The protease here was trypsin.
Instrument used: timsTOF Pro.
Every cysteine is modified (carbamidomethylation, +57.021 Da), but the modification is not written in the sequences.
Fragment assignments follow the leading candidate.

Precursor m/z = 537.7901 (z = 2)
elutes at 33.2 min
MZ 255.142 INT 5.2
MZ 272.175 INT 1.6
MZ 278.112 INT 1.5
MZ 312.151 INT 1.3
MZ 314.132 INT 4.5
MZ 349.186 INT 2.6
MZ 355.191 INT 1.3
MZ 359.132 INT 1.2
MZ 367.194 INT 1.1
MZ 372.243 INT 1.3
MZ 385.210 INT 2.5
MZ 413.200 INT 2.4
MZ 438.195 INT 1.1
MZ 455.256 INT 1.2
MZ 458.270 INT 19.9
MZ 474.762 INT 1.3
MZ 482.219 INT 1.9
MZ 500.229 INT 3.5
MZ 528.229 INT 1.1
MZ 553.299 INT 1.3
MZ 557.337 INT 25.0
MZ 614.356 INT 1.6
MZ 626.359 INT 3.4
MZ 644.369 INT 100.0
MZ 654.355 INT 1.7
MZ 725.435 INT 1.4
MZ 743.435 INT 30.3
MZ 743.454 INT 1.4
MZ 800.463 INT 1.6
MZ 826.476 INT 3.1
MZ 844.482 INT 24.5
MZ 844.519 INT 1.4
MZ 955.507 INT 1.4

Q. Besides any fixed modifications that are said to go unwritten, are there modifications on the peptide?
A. No modifications to list.

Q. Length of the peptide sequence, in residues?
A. Its length is 10 residues.

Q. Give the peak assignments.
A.
458.270	y4
557.337	y5 +V
644.369	y6 +S
743.435	y7 +V
844.482	y8 +T
255.142	y2-NH3
626.359	y6-H2O
826.476	y8-H2O
314.132	b3-H2O
413.200	b4-H2O
500.229	b5-H2O

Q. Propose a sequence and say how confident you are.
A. ETTVSVSVPR
P(correct): 99%

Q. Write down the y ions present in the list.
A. y4, y5, y6, y7 and y8.

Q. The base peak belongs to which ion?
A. Ion: y6. m/z: 644.369. Corresponds to the last 6 residues (SVSVPR), charge 1+.